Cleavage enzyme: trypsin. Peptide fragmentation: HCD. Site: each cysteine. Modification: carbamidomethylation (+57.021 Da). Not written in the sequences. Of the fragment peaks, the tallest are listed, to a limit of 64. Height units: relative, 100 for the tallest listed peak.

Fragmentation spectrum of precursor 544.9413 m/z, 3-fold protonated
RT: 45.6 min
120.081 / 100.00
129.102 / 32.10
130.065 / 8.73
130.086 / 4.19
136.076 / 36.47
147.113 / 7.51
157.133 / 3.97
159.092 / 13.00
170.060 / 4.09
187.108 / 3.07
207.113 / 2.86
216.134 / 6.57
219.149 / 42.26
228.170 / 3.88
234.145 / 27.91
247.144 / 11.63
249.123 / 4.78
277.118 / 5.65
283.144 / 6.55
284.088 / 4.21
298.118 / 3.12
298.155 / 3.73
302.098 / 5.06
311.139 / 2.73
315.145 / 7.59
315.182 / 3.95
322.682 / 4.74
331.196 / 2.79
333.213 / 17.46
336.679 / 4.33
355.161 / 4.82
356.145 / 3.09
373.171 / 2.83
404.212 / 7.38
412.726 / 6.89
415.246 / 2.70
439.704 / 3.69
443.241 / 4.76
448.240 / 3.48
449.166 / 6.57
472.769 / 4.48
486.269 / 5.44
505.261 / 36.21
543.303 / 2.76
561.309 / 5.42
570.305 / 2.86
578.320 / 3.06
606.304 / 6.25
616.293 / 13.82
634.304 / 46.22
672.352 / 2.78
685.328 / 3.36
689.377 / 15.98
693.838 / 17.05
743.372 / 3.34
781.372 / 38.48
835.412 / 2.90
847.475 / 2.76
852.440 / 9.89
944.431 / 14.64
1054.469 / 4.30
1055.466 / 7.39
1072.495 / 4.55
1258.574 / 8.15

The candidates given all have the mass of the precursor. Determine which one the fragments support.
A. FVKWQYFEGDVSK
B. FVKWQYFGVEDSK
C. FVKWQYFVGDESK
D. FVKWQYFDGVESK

The peptide is FVKWQYFEGDVSK (A).

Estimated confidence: 0.99
Peak annotations: 147.113 = y1; 234.145 = y2; 333.213 = y3; 448.240 = y4; 505.261 = y5; 634.304 = y6; 781.372 = y7; 944.431 = y8; 1072.495 = y9; 1258.574 = y10; 693.838 = y11(2+); 743.372 = y12(2+); 247.144 = b2; 689.377 = b5; 852.440 = b6; 129.102 = y1-18; 130.086 = y1-17; 216.134 = y2-18; 616.293 = y6-18; 1055.466 = y9-17; 685.328 = y11-17(2+); 543.303 = b4-18; 672.352 = b5-17; 336.679 = b5-17(2+); 835.412 = b6-17; 219.149 = a2; 187.108 = internal VS; 228.170 = internal VK; 249.123 = internal FE-28; 277.118 = internal FE; 283.144 = internal YF-28; 284.088 = internal EGD-18; 302.098 = internal EGD; 311.139 = internal YF; 315.145 = internal WQ; 315.182 = internal KW; 443.241 = internal KWQ; 449.166 = internal FEGD; 606.304 = internal KWQY; 120.081 = imm. F; 136.076 = imm. Y; 159.092 = imm. W